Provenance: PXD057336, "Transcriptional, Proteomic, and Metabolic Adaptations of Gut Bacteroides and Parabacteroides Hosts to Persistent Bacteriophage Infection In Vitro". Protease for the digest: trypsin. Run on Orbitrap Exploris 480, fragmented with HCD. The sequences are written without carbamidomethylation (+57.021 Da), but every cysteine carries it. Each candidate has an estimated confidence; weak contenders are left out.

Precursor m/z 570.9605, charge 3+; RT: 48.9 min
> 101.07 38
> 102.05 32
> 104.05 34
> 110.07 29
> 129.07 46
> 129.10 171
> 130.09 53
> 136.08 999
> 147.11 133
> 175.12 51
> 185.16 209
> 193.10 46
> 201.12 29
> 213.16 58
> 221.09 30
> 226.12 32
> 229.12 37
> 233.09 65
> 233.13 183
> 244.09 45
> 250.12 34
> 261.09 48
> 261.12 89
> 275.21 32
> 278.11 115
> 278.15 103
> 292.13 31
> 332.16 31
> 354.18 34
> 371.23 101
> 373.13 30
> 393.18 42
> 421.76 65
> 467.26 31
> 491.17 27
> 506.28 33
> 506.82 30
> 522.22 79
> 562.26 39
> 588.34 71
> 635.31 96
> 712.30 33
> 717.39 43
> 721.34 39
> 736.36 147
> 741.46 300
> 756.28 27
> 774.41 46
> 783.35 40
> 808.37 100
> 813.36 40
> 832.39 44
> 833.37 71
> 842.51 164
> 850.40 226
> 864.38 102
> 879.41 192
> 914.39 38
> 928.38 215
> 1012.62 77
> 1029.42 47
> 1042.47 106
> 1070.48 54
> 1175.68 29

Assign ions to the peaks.
147.11 -> y1 | 275.21 -> y2 | 741.46 -> y6 | 371.23 -> y6²⁺ | 842.51 -> y7 | 421.76 -> y7²⁺ | 1012.62 -> y9 | 506.82 -> y9²⁺ | 1175.68 -> y10 | 588.34 -> y10²⁺ | 717.39 -> y12²⁺ | 774.41 -> y13²⁺ | 278.11 -> b2 | 756.28 -> b6 | 129.10 -> y1-H2O | 130.09 -> y1-NH3 | 261.09 -> b2-NH3 | 250.12 -> a2 | 193.10 -> int. YG-CO | 221.09 -> int. YG | 226.12 -> int. PQ | 244.09 -> int. NE | 354.18 -> int. PQQ | 373.13 -> int. NEE | 467.26 -> int. PQQI | 101.07 -> Q immonium | 102.05 -> E immonium | 136.08 -> Y immonium

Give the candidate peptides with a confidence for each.
YNEEYGITPQQIKK (99%)
Likely co-fragmented peptide: AGYNTIEDMK, charge 2, m/z 571.26; its peaks: 129.07 -> b2 | 278.15 -> y2 | 292.13 -> b3 | 393.18 -> y3 | 522.22 -> y4 | 635.31 -> y5 | 736.36 -> y6 | 850.40 -> y7 | 1070.48 -> y9